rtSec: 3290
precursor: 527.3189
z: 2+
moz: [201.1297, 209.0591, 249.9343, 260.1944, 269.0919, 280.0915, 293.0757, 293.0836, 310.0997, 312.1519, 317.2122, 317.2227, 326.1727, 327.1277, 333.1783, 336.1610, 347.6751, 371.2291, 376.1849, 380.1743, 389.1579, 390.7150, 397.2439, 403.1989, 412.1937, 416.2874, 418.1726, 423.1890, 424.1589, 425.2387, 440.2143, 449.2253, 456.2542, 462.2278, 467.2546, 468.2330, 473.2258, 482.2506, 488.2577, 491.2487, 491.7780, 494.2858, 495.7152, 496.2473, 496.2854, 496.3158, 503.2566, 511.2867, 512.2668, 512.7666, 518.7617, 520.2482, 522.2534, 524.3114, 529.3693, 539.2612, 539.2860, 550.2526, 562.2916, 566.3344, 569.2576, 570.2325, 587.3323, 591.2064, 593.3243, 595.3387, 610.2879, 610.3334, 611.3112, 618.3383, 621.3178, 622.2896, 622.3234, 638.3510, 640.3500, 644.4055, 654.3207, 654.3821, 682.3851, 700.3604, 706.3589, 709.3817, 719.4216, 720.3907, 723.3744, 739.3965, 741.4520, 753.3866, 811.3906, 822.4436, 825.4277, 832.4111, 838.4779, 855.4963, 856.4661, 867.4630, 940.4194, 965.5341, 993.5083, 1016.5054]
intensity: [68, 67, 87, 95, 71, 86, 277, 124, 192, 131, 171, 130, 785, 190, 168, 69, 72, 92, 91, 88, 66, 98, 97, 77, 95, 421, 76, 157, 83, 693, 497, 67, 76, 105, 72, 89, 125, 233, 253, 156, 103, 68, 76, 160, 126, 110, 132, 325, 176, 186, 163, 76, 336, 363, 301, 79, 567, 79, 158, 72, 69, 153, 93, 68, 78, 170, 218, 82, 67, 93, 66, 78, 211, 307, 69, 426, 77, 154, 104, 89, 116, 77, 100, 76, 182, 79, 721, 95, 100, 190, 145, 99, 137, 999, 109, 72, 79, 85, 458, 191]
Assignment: VVNPDIVVAK [very strong]
Mods: none
Monoisotopic mass: 1052.6230 Da
Matched intensity: 35%
Species: Schizosaccharomyces pombe
Residues whose order the peaks leave open: V8-K10
Assignments: 317.2227 = y3; 326.1727 = internal PDI; 327.1277 = internal NPD; 371.2291 = y7++; 416.2874 = y4; 425.2387 = internal PDIV; 440.2143 = internal NPDI; 524.3114 = internal PDIVV; 529.3693 = y5; 638.3510 = b6; 644.4055 = y6; 720.3907 = b7-NH3; 741.4520 = y7; 855.4963 = y8

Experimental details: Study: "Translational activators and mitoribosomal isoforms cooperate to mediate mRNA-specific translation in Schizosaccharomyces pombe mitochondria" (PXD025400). The sample material stems from Schizosaccharomyces pombe 927. Conditions of this sample: material: mitochondria; extract: anti-cMyc immunoprecipitate. Digestion protease: trypsin. The instrument used was timsTOF Pro.